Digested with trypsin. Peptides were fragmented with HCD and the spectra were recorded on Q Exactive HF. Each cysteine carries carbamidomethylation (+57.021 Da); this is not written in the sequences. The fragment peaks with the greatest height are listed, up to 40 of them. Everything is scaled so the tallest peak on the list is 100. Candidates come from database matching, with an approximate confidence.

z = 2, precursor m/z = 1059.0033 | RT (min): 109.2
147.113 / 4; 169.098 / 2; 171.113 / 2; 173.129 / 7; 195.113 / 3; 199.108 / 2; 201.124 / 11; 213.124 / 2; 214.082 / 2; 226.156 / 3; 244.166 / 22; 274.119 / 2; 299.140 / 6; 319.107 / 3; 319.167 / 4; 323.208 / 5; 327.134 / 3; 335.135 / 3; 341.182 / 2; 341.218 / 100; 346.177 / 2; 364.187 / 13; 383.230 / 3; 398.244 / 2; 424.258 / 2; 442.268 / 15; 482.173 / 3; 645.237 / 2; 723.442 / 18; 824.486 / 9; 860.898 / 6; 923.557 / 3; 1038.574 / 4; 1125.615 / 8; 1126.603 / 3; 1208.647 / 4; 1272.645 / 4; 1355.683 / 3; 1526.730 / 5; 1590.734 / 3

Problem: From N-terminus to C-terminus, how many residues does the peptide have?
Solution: 19 residues.

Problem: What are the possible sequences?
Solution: {"SLYYGNM(+15.99)M(+15.99)SDVTPALTPPK": "high, 99%"}

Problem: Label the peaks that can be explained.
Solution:
341.218 → y3
244.166 → y2
723.442 → y7
442.268 → y4
364.187 → b3
201.124 → b2
824.486 → y8
1125.615 → y11
173.129 → a2
299.140 → int YY-28
323.208 → y3-18
147.113 → y1
1272.645 → y12
1038.574 → y10
1208.647 → y12-64
383.230 → int TPAL
226.156 → y2-18
195.113 → int PP
1590.734 → y15
1355.683 → y13-64
923.557 → y9
335.135 → int YGN
482.173 → int YGNM(+15.99)
319.107 → int GNM(+15.99)
327.134 → int YY
169.098 → int PA
424.258 → y4-18
346.177 → b3-18
171.113 → int TP-28
199.108 → int TP

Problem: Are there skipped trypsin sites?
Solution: None were missed.